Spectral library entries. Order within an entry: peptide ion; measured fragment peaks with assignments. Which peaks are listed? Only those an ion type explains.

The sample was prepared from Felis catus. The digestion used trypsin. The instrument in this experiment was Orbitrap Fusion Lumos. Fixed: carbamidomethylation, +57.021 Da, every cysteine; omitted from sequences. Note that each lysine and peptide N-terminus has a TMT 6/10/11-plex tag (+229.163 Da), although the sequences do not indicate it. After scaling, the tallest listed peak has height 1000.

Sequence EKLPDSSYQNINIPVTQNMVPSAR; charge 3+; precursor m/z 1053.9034
m/z = 175.12 intensity = 204 ion = y1
m/z = 230.17 intensity = 339 ion = intact tag
m/z = 413.21 intensity = 170 ion = y4-NH3
m/z = 415.28 intensity = 144 ion = b3++
m/z = 430.24 intensity = 500 ion = y4
m/z = 521.32 intensity = 529 ion = b5++
m/z = 540.28 intensity = 148 ion = int. PVTQN
m/z = 608.35 intensity = 231 ion = b7++
m/z = 689.89 intensity = 186 ion = b8++
m/z = 690.39 intensity = 208 ion = b8++ isotope
m/z = 716.47 intensity = 239 ion = b2
m/z = 753.91 intensity = 348 ion = b9++
m/z = 754.42 intensity = 627 ion = b9++ isotope
m/z = 774.39 intensity = 132 ion = y7
m/z = 801.56 intensity = 158 ion = a3
m/z = 810.94 intensity = 618 ion = b10++
m/z = 811.44 intensity = 872 ion = b10++ isotope
m/z = 829.55 intensity = 221 ion = b3
m/z = 1003.50 intensity = 197 ion = y9
m/z = 1041.63 intensity = 126 ion = b5
m/z = 1042.64 intensity = 132 ion = b5 isotope
m/z = 1199.62 intensity = 722 ion = y11
m/z = 1200.62 intensity = 1000 ion = y11 isotope
m/z = 1426.75 intensity = 134 ion = y13
m/z = 1427.75 intensity = 197 ion = y13 isotope
Estimated probability: 99%

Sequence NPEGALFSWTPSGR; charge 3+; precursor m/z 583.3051
m/z = 120.08 intensity = 541 ion = imm F
m/z = 159.09 intensity = 292 ion = imm W
m/z = 175.12 intensity = 80 ion = y1
m/z = 208.62 intensity = 36 ion = y4++
m/z = 230.17 intensity = 137 ion = intact tag
m/z = 246.12 intensity = 43 ion = int. SW-CO
m/z = 259.14 intensity = 50 ion = y5++
m/z = 274.12 intensity = 44 ion = int. SW
m/z = 316.22 intensity = 48 ion = a1
m/z = 319.17 intensity = 38 ion = y3
m/z = 344.21 intensity = 353 ion = b1
m/z = 399.20 intensity = 160 ion = y4-NH3
m/z = 416.23 intensity = 500 ion = y4
m/z = 517.27 intensity = 300 ion = y5
m/z = 570.31 intensity = 115 ion = b3
m/z = 627.33 intensity = 493 ion = b4
m/z = 670.37 intensity = 248 ion = a5
m/z = 698.37 intensity = 1000 ion = b5
m/z = 703.35 intensity = 229 ion = y6
m/z = 772.37 intensity = 49 ion = y7-H2O
m/z = 783.46 intensity = 86 ion = a6
m/z = 790.38 intensity = 352 ion = y7
m/z = 811.45 intensity = 470 ion = b6
m/z = 919.44 intensity = 41 ion = y8-H2O
m/z = 937.45 intensity = 159 ion = y8
m/z = 958.52 intensity = 63 ion = b7
m/z = 1027.54 intensity = 65 ion = b8-H2O
m/z = 1045.55 intensity = 44 ion = b8
Estimated probability: 99%

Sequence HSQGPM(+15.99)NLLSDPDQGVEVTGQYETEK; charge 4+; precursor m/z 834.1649
m/z = 136.08 intensity = 392 ion = imm Y
m/z = 186.09 intensity = 166 ion = int. QG
m/z = 230.17 intensity = 550 ion = intact tag
m/z = 287.14 intensity = 173 ion = int. TGQ
m/z = 320.17 intensity = 166 ion = b4++
m/z = 341.15 intensity = 361 ion = int. PDQ
m/z = 367.23 intensity = 302 ion = b1
m/z = 376.28 intensity = 911 ion = y1
m/z = 398.17 intensity = 220 ion = int. PDQG
m/z = 442.22 intensity = 414 ion = b6++
m/z = 499.24 intensity = 751 ion = b7++
m/z = 505.32 intensity = 461 ion = y2
m/z = 555.78 intensity = 610 ion = b8++
m/z = 556.28 intensity = 648 ion = b8++ isotope
m/z = 582.32 intensity = 397 ion = b3
m/z = 588.36 intensity = 139 ion = y3-H2O
m/z = 606.37 intensity = 1000 ion = y3
m/z = 639.34 intensity = 421 ion = b4
m/z = 713.36 intensity = 294 ion = b11++
m/z = 717.40 intensity = 237 ion = y4-H2O
m/z = 735.41 intensity = 731 ion = y4
m/z = 883.43 intensity = 192 ion = b6
m/z = 898.47 intensity = 507 ion = y5
m/z = 911.93 intensity = 144 ion = b15++
m/z = 1083.55 intensity = 344 ion = y7
m/z = 1110.55 intensity = 138 ion = b8
m/z = 1184.60 intensity = 162 ion = y8
m/z = 1185.60 intensity = 182 ion = y8 isotope
m/z = 1361.70 intensity = 217 ion = b11-CH4SO
m/z = 1425.70 intensity = 170 ion = b11
Estimated probability: 99%